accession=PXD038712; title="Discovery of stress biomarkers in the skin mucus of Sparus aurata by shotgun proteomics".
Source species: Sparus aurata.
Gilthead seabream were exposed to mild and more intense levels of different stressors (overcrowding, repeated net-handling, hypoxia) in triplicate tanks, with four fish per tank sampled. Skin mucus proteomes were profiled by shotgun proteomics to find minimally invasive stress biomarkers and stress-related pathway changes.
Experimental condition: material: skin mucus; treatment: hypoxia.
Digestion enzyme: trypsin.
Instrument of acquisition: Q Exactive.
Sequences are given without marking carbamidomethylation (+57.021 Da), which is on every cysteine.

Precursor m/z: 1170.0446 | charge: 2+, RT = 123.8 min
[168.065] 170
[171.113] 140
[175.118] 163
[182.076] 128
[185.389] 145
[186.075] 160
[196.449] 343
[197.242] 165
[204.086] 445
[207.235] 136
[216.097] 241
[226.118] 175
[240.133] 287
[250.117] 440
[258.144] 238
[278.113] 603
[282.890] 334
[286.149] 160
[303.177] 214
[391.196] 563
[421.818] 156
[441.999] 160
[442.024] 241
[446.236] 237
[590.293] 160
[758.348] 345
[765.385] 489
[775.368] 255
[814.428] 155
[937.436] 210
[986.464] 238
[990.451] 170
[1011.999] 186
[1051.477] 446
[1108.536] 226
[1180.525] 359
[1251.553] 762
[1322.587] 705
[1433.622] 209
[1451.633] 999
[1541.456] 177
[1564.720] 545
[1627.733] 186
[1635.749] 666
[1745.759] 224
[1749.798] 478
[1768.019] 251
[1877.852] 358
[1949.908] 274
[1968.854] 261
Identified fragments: y1 +R 175.118 | y2 +Q 303.177 | y6 765.385 | y8 +GD 937.436 | y9 +N 1051.477 | y10 +E 1180.525 | y11 +A 1251.553 | y12 +A 1322.587 | y13 +E 1451.633 | y14 +I 1564.720 | y15 +A 1635.749 | y16 +N 1749.798 | y17 +Q 1877.852 | b2 +NY 278.113 | b3 +I 391.196 | b5 +AQ 590.293 | b7 +NA 775.368 | y2-NH3 286.149 | y13-H2O 1433.622 | b7-NH3 758.348 | a2 250.117
Likeliest peptide: NYIAQNAIEAAENGDFSEVQR, confident
Formula: C99H151N29O37
Intensity explained: 59%
Protein match: Selenoprotein O (SELENOO, A0A671THU5)
Position in protein: 604-624
Observed mass: 2338.075 Da